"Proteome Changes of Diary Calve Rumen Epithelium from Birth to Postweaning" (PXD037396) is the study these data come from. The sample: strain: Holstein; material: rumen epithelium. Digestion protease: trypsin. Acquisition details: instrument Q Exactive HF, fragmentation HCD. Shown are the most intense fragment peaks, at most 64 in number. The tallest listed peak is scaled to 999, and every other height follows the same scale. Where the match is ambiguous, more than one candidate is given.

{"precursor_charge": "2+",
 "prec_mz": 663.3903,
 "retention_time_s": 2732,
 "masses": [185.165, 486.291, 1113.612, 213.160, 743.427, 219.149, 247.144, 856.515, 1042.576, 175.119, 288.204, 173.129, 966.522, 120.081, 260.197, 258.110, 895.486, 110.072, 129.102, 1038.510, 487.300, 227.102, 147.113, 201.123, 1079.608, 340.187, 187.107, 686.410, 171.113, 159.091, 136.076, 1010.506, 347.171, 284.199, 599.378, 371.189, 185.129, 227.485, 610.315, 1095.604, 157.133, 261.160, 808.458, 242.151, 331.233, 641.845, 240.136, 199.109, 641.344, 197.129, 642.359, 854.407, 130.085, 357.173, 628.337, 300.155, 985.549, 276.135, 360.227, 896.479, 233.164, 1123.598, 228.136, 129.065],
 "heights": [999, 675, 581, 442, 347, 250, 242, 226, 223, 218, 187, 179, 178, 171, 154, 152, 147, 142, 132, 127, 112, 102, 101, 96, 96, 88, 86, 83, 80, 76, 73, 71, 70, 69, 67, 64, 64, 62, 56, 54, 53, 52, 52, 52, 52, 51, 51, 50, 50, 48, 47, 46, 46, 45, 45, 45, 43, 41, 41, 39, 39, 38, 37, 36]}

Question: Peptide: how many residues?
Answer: 13 residues.

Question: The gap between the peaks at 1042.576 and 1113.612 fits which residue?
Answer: The two peaks differ by 71.036; this matches alanine (A), residue mass 71.037.

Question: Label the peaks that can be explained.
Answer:
  147.113 y1 +K
  260.197 y2 +L
  486.291 y4 +PE
  599.378 y5 +L
  686.410 y6 +S
  743.427 y7 +G
  856.515 y8 +L
  985.549 y9 +E
  1042.576 y10 +G
  1113.612 y11 +A
  213.160 b2 +VI
  284.199 b3 +A
  129.102 y1-H2O
  130.085 y1-NH3
  1095.604 y11-H2O
  185.165 a2
  129.065 int. AG
  157.133 int. IA-CO
  171.113 int. LG
  173.129 int. SL-CO
  185.129 int. IA
  199.109 int. PE-CO
  201.123 int. SL
  227.102 int. PE
  242.151 int. IAG
  258.110 int. AGE
  300.155 int. GEL
  340.187 int. LPE

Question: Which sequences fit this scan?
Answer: VIAGELGSLPELK
Conf.: near certain, 99%

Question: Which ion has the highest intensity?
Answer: The annotation at m/z 185.165 is a2, which stands for the first 2 residues (VI), charge 1+, minus CO.

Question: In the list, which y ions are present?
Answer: y1, y2, y4, y5, y6, y7, y8, y9, y10 and y11.

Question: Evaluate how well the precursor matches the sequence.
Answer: The m/z should be 663.3874 in theory, so the error is +4.4 ppm.

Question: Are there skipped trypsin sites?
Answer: Count: 0.